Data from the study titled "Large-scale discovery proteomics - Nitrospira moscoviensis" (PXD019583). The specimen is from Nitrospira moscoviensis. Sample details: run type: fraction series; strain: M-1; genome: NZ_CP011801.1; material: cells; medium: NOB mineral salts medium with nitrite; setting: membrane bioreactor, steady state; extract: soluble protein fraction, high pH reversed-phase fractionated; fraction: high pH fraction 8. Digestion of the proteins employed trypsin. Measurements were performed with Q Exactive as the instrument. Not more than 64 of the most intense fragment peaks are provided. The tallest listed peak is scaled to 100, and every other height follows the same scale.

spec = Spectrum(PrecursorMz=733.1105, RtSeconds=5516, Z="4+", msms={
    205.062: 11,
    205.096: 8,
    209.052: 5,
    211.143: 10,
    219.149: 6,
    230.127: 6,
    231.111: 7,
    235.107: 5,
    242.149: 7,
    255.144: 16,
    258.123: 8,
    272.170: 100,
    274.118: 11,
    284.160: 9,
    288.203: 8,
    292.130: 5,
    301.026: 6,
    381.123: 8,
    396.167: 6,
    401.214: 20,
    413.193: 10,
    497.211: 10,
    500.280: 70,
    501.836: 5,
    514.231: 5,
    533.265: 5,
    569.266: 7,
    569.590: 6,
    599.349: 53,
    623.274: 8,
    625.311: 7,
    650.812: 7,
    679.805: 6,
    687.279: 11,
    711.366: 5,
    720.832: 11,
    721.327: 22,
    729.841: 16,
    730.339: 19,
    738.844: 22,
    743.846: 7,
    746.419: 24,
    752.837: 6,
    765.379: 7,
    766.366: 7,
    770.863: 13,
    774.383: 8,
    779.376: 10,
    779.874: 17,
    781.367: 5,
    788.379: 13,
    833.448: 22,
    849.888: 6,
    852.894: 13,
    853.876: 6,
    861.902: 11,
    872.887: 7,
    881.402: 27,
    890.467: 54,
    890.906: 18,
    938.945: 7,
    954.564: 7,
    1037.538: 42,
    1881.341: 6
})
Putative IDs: {"QFHTFSNDRELTVM(+15.99)GLFGSFVVEPR": "very strong"}
Mods: oxidation on M14
Calculated mass: 2928.4229 Da
Precursor mass error: -3.4 ppm
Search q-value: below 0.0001
Protein's organism: Nitrospira moscoviensis
Precursor neutral mass: 2928.413 Da
Order taken from the database: Q1-H3, T4-T12, G15-L16, P24-R25
Assigned peaks: 272.170 (y2); 401.214 (y3); 500.280 (y4); 599.349 (y5); 746.419 (y6); 833.448 (y7); 890.467 (y8); 1037.538 (y9); 413.193 (b3); 738.844 (b12++); 788.379 (b13++); 861.902 (b14++); 255.144 (y2-NH3); 258.123 (b2-H2O); 396.167 (b3-NH3); 497.211 (b4-NH3); 679.805 (b11-NH3++); 729.841 (b12-H2O++); 779.376 (b13-H2O++); 779.874 (b13-NH3++); 852.894 (b14-H2O++); 881.402 (b15-H2O++); 205.062 (int M(+15.99)G); 205.096 (int FG); 235.107 (int FS); 274.118 (int FGS-H2O); 292.130 (int FGS); 730.339 (b12-H2O++ M+1)